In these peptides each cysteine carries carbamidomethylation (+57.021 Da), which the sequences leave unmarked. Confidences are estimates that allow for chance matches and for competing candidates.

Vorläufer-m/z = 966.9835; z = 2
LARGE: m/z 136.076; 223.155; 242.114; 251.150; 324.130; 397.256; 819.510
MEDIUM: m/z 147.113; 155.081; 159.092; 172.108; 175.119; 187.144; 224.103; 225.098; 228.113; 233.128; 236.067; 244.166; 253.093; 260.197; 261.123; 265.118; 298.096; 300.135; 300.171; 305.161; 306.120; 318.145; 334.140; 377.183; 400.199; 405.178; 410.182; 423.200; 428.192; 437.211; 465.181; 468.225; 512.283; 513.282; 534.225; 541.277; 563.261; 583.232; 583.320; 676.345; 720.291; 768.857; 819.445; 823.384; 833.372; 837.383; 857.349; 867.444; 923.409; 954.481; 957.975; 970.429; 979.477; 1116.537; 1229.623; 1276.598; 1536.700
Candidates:
* YPGSWLLHCHVADHIK - confident, 99%
Calculated mass: 1931.9465 Da | Precursor mass error: +3.1 ppm | Intensity explained: 53% | Cleavages seen: 12 of 15 | Order not fixed by the main ion series: Y1-P2, W5-L6, H10-V11
Fragment annotation:
- Imm-Y, 136.08
- y1, 147.11
- Imm-W, 159.09
- int PGS-H2O, 224.10
- a2, 233.13
- int PGS, 242.11
- y2, 260.20
- b2, 261.12
- b3-H2O, 300.14
- b3, 318.15
- int ADH, 324.13
- a4, 377.18
- y3, 397.26
- b4, 405.18
- int HVAD, 423.20
- int PGSW, 428.19
- int ADHI, 437.21
- y4, 512.28
- int HCHV, 534.23
- int PGSWL, 541.28
- y5, 583.32
- b13²⁺, 768.86
- y7, 819.45
- b14²⁺, 837.38
- b8, 954.48
- prec-H2O²⁺, 957.98
- y8, 979.48
- y9, 1116.54
- y10, 1229.62
- b13, 1536.70

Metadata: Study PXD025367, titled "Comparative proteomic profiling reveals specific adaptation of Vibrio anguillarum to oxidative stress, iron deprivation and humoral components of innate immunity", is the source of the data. Conditions of this sample: organism: Vibrio anguillarum. enzyme=trypsin. Mass spectrometer: Q Exactive. Fragmentation method: HCD.